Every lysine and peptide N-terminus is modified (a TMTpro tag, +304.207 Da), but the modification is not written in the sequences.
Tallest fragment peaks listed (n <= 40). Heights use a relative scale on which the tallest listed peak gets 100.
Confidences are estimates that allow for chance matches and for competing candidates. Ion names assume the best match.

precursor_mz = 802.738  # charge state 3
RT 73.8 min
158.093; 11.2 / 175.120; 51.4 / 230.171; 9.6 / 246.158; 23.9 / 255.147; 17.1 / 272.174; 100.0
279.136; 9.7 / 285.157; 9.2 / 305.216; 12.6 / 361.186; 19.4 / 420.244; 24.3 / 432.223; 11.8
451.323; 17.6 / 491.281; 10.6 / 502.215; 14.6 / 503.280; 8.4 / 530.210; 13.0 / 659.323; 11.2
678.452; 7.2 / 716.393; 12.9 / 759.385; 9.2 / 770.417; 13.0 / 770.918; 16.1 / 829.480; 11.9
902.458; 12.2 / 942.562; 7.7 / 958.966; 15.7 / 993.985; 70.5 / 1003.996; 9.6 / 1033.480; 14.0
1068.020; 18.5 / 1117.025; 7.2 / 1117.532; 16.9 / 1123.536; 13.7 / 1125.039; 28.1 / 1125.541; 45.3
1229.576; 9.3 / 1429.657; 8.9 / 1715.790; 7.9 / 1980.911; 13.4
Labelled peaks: y1 (175.120) | y2 (272.174) | y11 (1033.480) | y14^2 (659.323) | y21^2 (993.985) | b1 (420.244) | b2 (491.281) | b5 (716.393) | b6 (829.480) | b17^2 (902.458) | b20^2 (1068.020) | y1-NH3 (158.093) | y2-NH3 (255.147) | y13-NH3 (1229.576) | y15-NH3 (1429.657) | b18-H2O^2 (958.966) | tag ion (305.216)
Suggested sequence: DAPGALMEAGRGTGSAGMAEPR
Confidence: 90%
Modifications: only the fixed ones | Molecular formula: C92[13C]7H165N29[15N]2O34S2 | Monoisotopic mass: 2405.1752 Da | Intensity explained: 55% | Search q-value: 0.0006 | Protein's organism: Mus musculus

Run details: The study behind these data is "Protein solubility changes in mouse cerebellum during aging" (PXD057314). The sample was obtained from Mus musculus. Experimental condition: run type: fraction series; material: cerebellum; fraction: 54. Protein digestion was performed with trypsin. Instrument used: Orbitrap Exploris 480. Fragmentation used: HCD.